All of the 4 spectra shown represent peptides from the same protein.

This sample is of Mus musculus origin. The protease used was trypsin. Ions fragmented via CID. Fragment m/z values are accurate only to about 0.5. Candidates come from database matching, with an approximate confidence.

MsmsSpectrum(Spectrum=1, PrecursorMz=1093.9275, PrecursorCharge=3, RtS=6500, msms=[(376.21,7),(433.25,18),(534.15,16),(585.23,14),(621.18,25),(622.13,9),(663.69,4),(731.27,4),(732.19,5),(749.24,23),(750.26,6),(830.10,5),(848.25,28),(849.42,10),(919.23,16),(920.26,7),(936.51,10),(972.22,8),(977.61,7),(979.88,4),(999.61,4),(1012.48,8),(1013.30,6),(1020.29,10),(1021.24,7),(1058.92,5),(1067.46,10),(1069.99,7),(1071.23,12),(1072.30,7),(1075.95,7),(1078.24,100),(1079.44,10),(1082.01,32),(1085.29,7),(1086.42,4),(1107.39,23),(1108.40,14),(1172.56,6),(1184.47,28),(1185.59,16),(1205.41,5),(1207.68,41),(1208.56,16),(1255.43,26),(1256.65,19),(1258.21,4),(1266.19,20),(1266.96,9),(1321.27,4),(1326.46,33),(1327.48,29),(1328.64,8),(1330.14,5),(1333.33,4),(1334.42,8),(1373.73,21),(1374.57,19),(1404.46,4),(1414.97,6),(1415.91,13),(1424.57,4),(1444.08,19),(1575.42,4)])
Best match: [+229.1629]-NAGENGSLLVAAPFGMLSTISTAVQSTGK[+229.1629] 99%
Fragment ions: 376.21: y1; 433.25: y2; 534.15: y3; 621.18: y4; 622.13: y4 M+1; 663.69: b12(2+); 731.27: y5-H2O; 732.19: y5-NH3; 749.24: y5; 750.26: y5 M+1; 848.25: y6; 849.42: y6 M+1; 919.23: y7; 920.26: y7 M+1; 936.51: b17(2+); 972.22: b8; 977.61: y17(2+); 979.88: b18(2+); 1020.29: y8; 1021.24: y8 M+1; 1067.46: b9-H2O; 1078.24: b20-H2O(2+); 1085.29: b9; 1086.42: b9 M+1; 1107.39: y9; 1108.40: y9 M+1; 1184.47: b10; 1185.59: b10 M+1; 1207.68: b23-H2O(2+); 1255.43: b11; 1266.19: b24(2+); 1326.46: b12; 1327.48: b12 M+1; 1330.14: b25(2+); 1373.73: b26(2+); 1404.46: y26(2+); 1414.97: b27-H2O(2+); 1444.08: b28-H2O(2+) or b28-NH3(2+)

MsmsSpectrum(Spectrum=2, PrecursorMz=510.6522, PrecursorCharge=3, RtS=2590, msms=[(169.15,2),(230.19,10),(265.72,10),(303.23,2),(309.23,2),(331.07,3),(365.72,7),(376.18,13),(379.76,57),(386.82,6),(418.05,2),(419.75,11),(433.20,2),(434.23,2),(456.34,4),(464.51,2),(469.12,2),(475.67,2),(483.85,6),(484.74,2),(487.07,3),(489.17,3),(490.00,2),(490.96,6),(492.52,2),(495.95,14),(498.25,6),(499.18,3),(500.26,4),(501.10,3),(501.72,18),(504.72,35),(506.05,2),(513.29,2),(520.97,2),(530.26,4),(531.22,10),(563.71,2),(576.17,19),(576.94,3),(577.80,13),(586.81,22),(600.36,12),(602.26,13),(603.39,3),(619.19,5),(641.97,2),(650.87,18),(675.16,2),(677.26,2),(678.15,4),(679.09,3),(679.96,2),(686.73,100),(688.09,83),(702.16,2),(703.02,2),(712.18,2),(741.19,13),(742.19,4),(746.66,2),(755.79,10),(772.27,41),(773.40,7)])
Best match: [+229.1629]-TSLARPVAEK[+229.1629] 99%
Fragment ions: 331.07: b1; 376.18: y1; 379.76: b5(2+); 386.82: y5(2+); 419.75: b6-NH3(2+) or b6-H2O(2+); 500.26: y7(2+); 504.72: precursor-H2O(3+); 531.22: b3; 576.17: y3; 577.80: b9(2+); 600.36: y9(2+); 602.26: b4; 603.39: b4 M+1; 772.27: y5; 773.40: y5 M+1

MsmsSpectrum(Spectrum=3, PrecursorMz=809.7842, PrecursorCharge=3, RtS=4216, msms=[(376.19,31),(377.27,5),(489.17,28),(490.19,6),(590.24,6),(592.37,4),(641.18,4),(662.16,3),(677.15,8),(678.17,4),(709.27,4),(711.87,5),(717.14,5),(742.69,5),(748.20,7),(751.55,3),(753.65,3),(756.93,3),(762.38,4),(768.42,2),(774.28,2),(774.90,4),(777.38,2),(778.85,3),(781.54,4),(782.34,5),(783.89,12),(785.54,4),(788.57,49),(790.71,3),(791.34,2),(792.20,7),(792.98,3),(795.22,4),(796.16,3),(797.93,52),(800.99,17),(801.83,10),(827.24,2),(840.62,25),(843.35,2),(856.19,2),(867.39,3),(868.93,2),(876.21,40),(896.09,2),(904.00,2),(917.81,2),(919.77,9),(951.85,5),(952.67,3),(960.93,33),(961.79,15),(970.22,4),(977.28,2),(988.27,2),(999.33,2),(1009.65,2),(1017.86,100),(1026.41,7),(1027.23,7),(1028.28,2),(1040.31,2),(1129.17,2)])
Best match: [+42.0106]-SDK[+229.1629]DPPESPVVTGVASTLK[+229.1629] 99%
Fragment ions: 376.19: y1; 377.27: y1 M+1; 489.17: y2; 490.19: y2 M+1; 590.24: y3; 662.16: b10(2+); 677.15: y4; 678.17: y4 M+1; 711.87: b11(2+); 717.14: b4; 748.20: y5; 762.38: b12(2+); 790.71: b13(2+); 840.62: b14(2+); 876.21: b15(2+); 919.77: b16(2+); 960.93: b17-H2O(2+); 1017.86: b18-H2O(2+) or b18-NH3(2+); 1026.41: b18(2+); 1040.31: b7

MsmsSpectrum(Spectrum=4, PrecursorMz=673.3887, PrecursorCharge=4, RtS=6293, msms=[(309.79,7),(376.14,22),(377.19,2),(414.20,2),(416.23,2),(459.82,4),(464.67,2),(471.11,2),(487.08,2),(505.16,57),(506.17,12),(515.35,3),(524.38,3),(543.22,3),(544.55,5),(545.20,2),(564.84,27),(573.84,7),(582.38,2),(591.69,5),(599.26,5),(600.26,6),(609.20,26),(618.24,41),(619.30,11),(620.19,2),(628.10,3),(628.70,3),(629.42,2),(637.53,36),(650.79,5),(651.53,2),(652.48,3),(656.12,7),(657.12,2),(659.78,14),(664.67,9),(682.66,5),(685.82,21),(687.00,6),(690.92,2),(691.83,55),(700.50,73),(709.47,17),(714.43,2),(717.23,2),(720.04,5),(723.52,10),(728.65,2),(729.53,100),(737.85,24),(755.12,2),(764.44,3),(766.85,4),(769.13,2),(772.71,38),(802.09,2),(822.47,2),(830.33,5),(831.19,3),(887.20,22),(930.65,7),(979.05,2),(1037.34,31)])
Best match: [+229.1629]-SLLSSASATVATVGQGISNVIEK[+229.1629] 99%
Fragment ions: 376.14: y1; 377.19: y1 M+1; 505.16: y2; 506.17: y2 M+1; 515.35: a3; 543.22: b3; 609.20: b11(2+); 618.24: y3; 619.30: y3 M+1; 637.53: y10(2+); 659.78: b12(2+); 700.50: b13-H2O(2+); 709.47: b13(2+); 737.85: b14(2+) or y12(2+); 772.71: y13(2+); 822.47: y14(2+); 887.20: b17(2+); 1037.34: b20(2+)

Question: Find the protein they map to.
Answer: Protein FAM114A2 (Fam114a2, Q8VE88).

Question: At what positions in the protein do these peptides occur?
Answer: SDKDPPESPVVTGVASTLK (2-20), SLLSSASATVATVGQGISNVIEK (88-110), NAGENGSLLVAAPFGMLSTISTAVQSTGK (135-163), TSLARPVAEK (338-347).

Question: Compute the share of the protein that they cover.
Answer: 16%, that is 81 of 497 residues.